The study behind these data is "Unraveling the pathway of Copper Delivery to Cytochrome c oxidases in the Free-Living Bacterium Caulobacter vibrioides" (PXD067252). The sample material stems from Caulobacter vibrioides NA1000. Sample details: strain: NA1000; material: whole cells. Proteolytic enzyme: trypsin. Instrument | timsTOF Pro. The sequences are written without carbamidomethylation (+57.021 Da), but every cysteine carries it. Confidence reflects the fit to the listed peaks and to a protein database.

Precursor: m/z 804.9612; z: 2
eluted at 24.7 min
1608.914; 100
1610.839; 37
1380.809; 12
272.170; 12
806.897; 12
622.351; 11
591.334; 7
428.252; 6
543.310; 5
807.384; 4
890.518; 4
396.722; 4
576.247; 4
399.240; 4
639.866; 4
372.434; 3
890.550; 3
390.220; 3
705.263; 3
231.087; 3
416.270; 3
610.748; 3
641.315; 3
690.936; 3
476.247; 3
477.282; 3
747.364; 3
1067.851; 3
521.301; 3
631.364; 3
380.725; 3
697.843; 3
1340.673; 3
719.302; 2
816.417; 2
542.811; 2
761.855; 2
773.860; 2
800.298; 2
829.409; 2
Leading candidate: VEPTPRPIPPPPPSK
Confidence: high
Alternatives: n/a
PTMs: none; Formula: C75H121N19O20; Calculated monoisotopic mass: 1607.9035 Da; Matched intensity: 50%; Bond coverage: 6 of 14; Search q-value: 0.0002; Protein: DNA topoisomerase 4 subunit B (parE, O54479); Protein's organism: Caulobacter vibrioides; Residues whose order the peaks leave open: V1-E2, P3-I8, P13-K15
What each peak is:
| m/z | ion |
|---|---|
| 428.252 | y4 |
| 622.351 | y6 |
| 1380.809 | y13 |
| 890.518 | b8 |
| 542.811 | b10++ |
| 591.334 | b11++ |
| 639.866 | b12++ |
| 1608.914 | precursor |